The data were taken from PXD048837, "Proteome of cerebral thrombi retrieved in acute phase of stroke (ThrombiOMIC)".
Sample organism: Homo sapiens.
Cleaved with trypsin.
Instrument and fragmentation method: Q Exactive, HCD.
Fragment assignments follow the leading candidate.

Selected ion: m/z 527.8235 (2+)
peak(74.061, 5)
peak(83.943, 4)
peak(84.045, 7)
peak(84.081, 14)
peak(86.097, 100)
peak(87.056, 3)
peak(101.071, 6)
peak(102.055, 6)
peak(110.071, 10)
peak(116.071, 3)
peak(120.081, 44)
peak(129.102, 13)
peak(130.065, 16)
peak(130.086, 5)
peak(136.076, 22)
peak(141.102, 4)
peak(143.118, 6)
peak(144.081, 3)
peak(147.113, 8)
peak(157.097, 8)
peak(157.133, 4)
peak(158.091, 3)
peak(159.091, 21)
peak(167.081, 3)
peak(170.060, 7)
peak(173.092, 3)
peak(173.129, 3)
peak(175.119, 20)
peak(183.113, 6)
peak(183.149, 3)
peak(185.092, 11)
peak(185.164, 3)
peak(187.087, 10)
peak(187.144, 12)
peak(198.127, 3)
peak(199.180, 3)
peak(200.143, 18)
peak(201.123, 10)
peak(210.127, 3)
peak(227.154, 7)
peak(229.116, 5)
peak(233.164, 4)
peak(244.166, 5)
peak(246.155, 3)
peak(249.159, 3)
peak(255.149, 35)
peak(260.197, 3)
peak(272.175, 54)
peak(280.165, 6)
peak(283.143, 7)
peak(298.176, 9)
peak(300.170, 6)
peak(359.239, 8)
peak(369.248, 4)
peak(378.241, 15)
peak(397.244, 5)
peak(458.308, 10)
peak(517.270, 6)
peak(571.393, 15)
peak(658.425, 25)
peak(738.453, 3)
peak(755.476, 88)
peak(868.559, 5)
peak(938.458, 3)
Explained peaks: 175.12: y_1 | 246.16: y_2 | 359.24: y_3 | 458.31: y_4 | 571.39: y_5 | 658.43: y_6 | 755.48: y_7 | 378.24: y_7^2 | 868.56: y_8 | 300.17: b_2 | 158.09: y_1-NH3 | 738.45: y_7-NH3 | 272.18: a_2 | 157.10: internal PS-CO | 167.08: internal PS-H2O | 173.13: internal SL-CO | 183.11: internal SL-H2O | 185.09: internal PS | 201.12: internal SL | 280.17: internal LPS-H2O | 298.18: internal LPS | 397.24: internal PSLV | 86.10: imm L/I | 159.09: imm W
Interpretation: WLPSLVLAR (almost certain)
Monoisotopic mass: 1053.6335 Da
Error: -1.0 ppm
Matched intensity: 57%
Bonds covered: 8 of 8
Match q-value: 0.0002
Protein match: Equilibrative nucleoside transporter 1 (SLC29A1, Q99808)
Protein positions: 360-368
Taxon: Homo sapiens